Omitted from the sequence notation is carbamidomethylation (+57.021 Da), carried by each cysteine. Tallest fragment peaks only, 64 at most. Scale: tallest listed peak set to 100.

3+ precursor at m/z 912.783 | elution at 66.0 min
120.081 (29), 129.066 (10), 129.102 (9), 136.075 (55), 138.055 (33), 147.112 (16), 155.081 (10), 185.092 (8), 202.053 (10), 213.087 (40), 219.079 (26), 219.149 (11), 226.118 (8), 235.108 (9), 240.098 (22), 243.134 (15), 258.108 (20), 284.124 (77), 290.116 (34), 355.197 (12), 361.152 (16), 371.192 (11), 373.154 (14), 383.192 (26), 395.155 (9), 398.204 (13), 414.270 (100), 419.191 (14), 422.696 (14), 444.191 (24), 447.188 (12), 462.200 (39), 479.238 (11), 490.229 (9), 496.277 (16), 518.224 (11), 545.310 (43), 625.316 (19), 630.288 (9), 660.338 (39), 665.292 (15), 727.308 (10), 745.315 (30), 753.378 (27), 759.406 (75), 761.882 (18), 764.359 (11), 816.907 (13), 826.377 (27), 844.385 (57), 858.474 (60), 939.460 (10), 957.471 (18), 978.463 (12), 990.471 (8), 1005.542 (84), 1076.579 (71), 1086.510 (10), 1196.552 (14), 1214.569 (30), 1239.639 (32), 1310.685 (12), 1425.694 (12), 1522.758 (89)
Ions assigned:
ion	m/z
y1 +K	147.112
y4 +PGI	414.270
y5 +M	545.310
y6 +D	660.338
y7 +V	759.406
y8 +V	858.474
y9 +F	1005.542
y10 +A	1076.579
y11 +Y	1239.639
y12 +A	1310.685
y13 +D	1425.694
y14 +P	1522.758
y14 2+	761.882
b2 +AM[Oxidation]	219.079
b3 +A	290.116
b4 +A	361.152
b5 +T	462.200
b7 +PA	630.288
b8 +D	745.315
b9 +V	844.385
b10 +I	957.471
b11 +E	1086.510
b12 +Q	1214.569
y1-H2O	129.102
y15-H2O 2+	816.907
b2-CH4SO	155.081
b3-CH4SO	226.118
b5-CH4SO	398.204
b5-H2O	444.191
b8-H2O	727.308
b9-H2O	826.377
b10-H2O	939.460
b12-H2O	1196.552
int PD-CO	185.092
int PD	213.087
int AY	235.108
int EQ-H2O	240.098
int IE	243.134
int EQ	258.108
int PAD	284.124
int IEQ	371.192
int PADV	383.192
int PDAY	447.188
int PADVI	496.277
int PDAYA	518.224
int PADVIE	625.316
int PDAYAF	665.292
imm F	120.081
imm Y	136.075
Match: AM[Oxidation]AATPADVIEQPDAYAFVVDMPGIK (prob. 99%)
Elemental formula: C122H190N28O39S2
Calculated mass: 2735.3186 Da
Share of listed intensity explained: 88%
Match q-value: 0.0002
Source protein: (rape) hypothetical protein (DARMORV10_A10P25740.1, I7DDY9)
Position in protein: 40-65
Taxon: Brassica napus
Residues whose order the peaks leave open: A1-M2, P6-A7, P23-I25

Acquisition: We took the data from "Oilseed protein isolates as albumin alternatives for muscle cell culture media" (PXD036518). Alkaline extraction (pH 12.5), acid precipitation (pH 4.5), resolubilization at pH 7.2, 3 kDa ultrafiltration; DTT/IAA, S-trap trypsin digestion; nanoLC C18 100-min gradient, Orbitrap Exploris 480 DDA. Sample details: organism: Brassica napus; material: rapeseed protein isolate; extract: alkaline extraction, acid precipitation, soluble at pH 7.2, ultrafiltration 3 kDa. Proteolysis was carried out with trypsin. Peptides were fragmented with HCD and the spectra were recorded on Orbitrap Exploris 480.